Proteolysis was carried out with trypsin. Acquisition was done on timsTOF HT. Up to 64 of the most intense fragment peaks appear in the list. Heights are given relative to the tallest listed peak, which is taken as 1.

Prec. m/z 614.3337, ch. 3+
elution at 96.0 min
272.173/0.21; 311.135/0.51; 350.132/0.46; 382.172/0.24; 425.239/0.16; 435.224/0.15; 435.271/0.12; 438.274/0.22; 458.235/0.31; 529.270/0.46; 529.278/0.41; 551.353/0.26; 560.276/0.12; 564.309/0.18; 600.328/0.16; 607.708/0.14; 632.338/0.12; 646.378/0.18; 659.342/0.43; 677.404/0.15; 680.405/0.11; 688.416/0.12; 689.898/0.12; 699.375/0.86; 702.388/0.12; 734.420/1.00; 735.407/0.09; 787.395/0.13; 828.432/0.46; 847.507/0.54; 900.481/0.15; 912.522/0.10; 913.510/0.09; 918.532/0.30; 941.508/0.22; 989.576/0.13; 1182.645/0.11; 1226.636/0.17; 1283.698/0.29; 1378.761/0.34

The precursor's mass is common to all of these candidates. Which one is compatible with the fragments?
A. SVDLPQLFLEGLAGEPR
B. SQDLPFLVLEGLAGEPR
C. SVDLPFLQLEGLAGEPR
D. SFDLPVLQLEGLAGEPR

SFDLPVLQLEGLAGEPR, choice D.

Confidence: confident, 99%
What each peak is: 272.173 [y2] | 458.235 [y4] | 529.270 [y5] | 699.375 [y7] | 828.432 [y8] | 941.508 [y9] | 1182.645 [y11] | 1378.761 [y13] | 689.898 [y13^2] | 350.132 [b3] | 560.276 [b5] | 659.342 [b6] | 900.481 [b8] | 425.239 [int DLPV] | 438.274 [int PVLQ] | 551.353 [int PVLQL]